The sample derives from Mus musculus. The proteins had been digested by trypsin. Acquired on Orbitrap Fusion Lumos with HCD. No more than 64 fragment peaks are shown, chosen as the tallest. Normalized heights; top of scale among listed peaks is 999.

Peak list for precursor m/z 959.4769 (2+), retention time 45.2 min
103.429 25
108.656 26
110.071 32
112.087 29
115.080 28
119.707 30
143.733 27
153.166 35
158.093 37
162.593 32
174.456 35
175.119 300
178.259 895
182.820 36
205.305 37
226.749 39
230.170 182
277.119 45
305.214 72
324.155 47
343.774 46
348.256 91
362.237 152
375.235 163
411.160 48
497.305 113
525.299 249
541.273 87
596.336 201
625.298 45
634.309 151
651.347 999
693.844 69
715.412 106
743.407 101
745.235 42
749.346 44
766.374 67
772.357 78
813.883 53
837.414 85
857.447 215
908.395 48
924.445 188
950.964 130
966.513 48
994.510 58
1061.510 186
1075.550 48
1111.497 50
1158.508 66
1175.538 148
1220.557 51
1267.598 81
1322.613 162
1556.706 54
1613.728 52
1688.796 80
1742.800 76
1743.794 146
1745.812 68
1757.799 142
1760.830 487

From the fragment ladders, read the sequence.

Given a precursor m/z of 959.4769 and a charge of 2+, the neutral mass equals 1916.939 Da.

Start at 19.018 (water plus a proton) and follow the y series from the C-terminus:
y1 175.119: +156.101 = R
y3 375.235: +200.116 = a mass that would fit L/I + S, or T + V
y5 651.347: +276.112 = a mass that would fit E + F
y6 766.374: +115.027 = D
y7 837.414: +71.040 = A
y8 924.445: +87.031 = S
y9 1061.510: +137.065 = H
y10 1175.538: +114.028 = N
y11 1322.613: +147.075 = F
y13 1556.706: +234.093 = a mass that would fit A + Y, or F + S, or H + P
What is left from the last y ion to MH+: 361.24 = G with the terminal +304.21

b ladder (N-terminus first), start = proton (1.007):
b1 362.237: +361.230 = G with the terminal +304.21
b2 525.299: +163.062 = Y
b3 596.336: +71.037 = A
b4 743.407: +147.071 = F
b5 857.447: +114.040 = N
b6 994.510: +137.063 = H
b(n) 1267.598: +273.088 = a gap (residues unknown)

Putting the steps together: [TMTpro]-GYAFNHSAD<gap 276.112><gap 200.116>R. This is not a full sequence.

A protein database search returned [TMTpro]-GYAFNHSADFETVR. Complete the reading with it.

The gap of 276.112 is FE, calculated 276.111.
The gap of 200.116 is TV, calculated 200.116.
Calculated mass 1916.934 Da; observed 1916.939 Da.

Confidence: confident
Assigned peaks: y1 +R 175.12 | y3 +TV 375.24 | y5 +FE 651.35 | y6 +D 766.37 | y7 +A 837.41 | y8 +S 924.45 | y9 +H 1061.51 | y10 +N 1175.54 | y11 +F 1322.61 | y13 +YA 1556.71 | b1 +[TMTpro]-G 362.24 | b2 +Y 525.30 | b3 +A 596.34 | b4 +F 743.41 | b5 +N 857.45 | b6 +H 994.51 | b7(2+) +S 541.27 | b9 +AD 1267.60 | b9(2+) 634.31 | b11(2+) +FE 772.36 | y1-17 158.09 | y6-17 749.35 | y10-17 1158.51 | b9-18(2+) 625.30 | b12-18(2+) 813.88 | a2 497.31 | a4 715.41 | a6 966.51 | precursor-17(2+) 950.96 | internal FE 277.12 | internal HSAD 411.16 | Imm-H 110.07 | Imm-R-17 112.09 | cleaved tag 305.21